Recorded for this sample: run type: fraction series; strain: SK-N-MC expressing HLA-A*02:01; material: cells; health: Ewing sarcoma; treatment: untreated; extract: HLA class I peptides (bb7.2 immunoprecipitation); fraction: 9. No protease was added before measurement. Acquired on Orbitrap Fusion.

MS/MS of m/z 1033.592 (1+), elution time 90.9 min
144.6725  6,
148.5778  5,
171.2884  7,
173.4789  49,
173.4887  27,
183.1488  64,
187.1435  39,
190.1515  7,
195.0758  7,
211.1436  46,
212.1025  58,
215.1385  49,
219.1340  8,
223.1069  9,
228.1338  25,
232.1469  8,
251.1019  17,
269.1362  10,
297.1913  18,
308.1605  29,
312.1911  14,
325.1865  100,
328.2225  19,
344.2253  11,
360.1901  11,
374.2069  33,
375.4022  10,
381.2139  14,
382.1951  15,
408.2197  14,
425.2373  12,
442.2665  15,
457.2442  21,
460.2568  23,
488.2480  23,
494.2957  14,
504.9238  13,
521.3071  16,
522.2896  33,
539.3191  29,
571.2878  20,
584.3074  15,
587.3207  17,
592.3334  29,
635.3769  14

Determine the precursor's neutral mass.
It is 1032.585 Da, since (m/z − 1.00728) × 1 gives that value.

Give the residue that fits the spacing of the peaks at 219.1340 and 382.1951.
A residue mass of 163.0633, that of tyrosine (Y), matches the observed gap of 163.0611.

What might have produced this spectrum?
TILNPIYSI
Confidence: confident, 99%
Could also be: nothing close

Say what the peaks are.
325.1865,internal LNP
215.1385,b2
187.1435,a2
374.2069,internal PIY
522.2896,b5-17
539.3191,b5
592.3334,y5
488.2480,internal NPIY
328.2225,b3
521.3071,b5-18
442.2665,b4
382.1951,y3
635.3769,b6-17
425.2373,b4-17
219.1340,y2

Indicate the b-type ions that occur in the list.
b2, b3, b4 and b5.

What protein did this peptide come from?
Heterogeneous nuclear ribonucleoprotein L (HNRNPL, P14866), residues 198 to 206.

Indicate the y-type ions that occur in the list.
y2, y3 and y5.

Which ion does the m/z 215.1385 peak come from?
What appears at m/z 215.1385 is b2, namely the first 2 residues (TI), charge 1+.